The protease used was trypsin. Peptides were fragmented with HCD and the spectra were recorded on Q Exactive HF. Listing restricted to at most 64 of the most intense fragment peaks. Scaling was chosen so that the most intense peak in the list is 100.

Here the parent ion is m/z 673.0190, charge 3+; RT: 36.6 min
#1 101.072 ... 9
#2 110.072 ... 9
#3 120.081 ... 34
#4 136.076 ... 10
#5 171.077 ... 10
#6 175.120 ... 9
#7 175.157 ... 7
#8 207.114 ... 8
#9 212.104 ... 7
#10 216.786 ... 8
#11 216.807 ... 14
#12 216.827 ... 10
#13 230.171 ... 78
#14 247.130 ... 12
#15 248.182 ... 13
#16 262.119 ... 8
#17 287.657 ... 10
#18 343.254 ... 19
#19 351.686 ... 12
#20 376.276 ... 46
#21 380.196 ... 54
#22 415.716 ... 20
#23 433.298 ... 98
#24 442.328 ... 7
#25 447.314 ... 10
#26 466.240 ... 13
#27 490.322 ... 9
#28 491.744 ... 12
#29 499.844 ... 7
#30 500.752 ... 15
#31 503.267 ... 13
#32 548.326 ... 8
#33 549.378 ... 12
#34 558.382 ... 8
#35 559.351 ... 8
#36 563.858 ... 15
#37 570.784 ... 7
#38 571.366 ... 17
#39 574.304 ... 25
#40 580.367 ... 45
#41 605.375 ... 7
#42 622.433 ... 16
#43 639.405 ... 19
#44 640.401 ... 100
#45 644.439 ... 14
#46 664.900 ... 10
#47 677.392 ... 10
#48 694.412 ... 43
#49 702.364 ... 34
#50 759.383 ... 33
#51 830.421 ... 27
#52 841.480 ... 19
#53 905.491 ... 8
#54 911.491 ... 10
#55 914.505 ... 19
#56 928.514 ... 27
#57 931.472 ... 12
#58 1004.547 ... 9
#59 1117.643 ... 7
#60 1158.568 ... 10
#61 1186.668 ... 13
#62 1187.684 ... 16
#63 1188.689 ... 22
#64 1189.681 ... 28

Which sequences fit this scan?
* (tmt)-SDAAQGATSASFNFGK(tmt) | 99%

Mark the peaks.
y2 433.298, tag ion 230.171, y1 376.276, y3 580.367, y4 694.412, b5 702.364, immonium F 120.081, b6 759.383, b7 830.421, y6 928.514, b4 574.304, y5 841.480, b3 503.267, b8 931.472, y4-NH3 677.392, b11-H2O 1158.568, y6-NH3 911.491, immonium Q 101.072

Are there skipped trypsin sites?
There are none.